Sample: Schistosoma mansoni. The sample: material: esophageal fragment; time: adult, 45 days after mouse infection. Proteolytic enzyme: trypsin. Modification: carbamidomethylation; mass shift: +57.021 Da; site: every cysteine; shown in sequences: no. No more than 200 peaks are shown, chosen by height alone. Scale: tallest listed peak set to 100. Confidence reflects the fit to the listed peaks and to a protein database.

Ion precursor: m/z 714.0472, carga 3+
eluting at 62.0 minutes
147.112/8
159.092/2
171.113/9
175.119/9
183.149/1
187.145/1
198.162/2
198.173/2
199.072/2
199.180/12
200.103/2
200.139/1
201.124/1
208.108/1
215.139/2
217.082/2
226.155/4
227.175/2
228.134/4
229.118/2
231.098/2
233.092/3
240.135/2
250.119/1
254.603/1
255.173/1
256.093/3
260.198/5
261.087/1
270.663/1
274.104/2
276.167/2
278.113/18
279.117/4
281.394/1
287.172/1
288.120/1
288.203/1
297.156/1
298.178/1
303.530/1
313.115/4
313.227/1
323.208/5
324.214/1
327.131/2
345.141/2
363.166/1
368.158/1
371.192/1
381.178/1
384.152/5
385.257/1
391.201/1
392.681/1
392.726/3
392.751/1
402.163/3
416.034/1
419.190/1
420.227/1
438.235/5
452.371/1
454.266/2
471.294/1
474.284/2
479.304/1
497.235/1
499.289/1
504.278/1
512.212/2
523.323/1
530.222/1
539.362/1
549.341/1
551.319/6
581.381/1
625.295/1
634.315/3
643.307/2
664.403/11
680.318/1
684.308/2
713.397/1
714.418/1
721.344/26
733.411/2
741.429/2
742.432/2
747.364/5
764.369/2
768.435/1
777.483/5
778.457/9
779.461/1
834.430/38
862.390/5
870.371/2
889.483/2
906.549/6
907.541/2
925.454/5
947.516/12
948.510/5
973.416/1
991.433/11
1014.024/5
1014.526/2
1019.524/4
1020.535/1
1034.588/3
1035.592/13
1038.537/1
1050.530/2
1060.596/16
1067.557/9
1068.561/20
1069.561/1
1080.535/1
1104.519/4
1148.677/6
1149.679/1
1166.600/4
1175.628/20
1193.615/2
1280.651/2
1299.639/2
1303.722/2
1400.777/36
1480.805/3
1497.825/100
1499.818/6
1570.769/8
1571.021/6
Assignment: IGGSEAQPPKDLILSCWIR - 99%
Elemental formula: C95H154N26O28S
Monoisotopic mass: 2139.1147 Da
Precursor error: +2.4 ppm
Cleavages seen: 15 of 18
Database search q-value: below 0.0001
Order not fixed by the main ion series: S4-Q7
Ion assignments: 159.092 (Imm-W), 171.113 (b2), 175.119 (y1), 198.162 (PK-CO internal), 199.072 (SE-H2O internal), 199.180 (LI-CO internal), 200.103 (AQ internal), 200.139 (a3), 217.082 (SE internal), 226.155 (PK internal), 227.175 (LI internal), 228.134 (b3), 229.118 (DL internal), 256.093 (GSE-H2O internal), 274.104 (GSE internal), 288.120 (SEA internal), 288.203 (y2), 297.156 (b4-H2O), 323.208 (PPK internal), 324.214 (PPK internal 13C), 345.141 (GSEA internal), 438.235 (PPKD internal), 454.266 (PKDL internal), 474.284 (y3), 497.235 (b6-H2O), 551.319 (PPKDL internal), 625.295 (b7-H2O), 634.315 (y4), 643.307 (b7), 664.403 (PPKDLI internal), 721.344 (y5), 834.430 (y6), 947.516 (y7), 1014.024 (y18^2+), 1014.526 (y18^2+ 13C), 1060.596 (y8), 1080.535 (b11), 1175.628 (y9), 1193.615 (b12), 1303.722 (y10), 1400.777 (y11), 1480.805 (y12-NH3), 1497.825 (y12)
Further peaks fit a co-eluting peptide: SLHQTMLNLLEDNEVETR [z=3] - 201.124 (b2), 276.167 (y2), 504.278 (y4), 747.364 (y6), 862.390 (y7), 925.454 (b8), 991.433 (y8), 1038.537 (b9), 1104.519 (y9)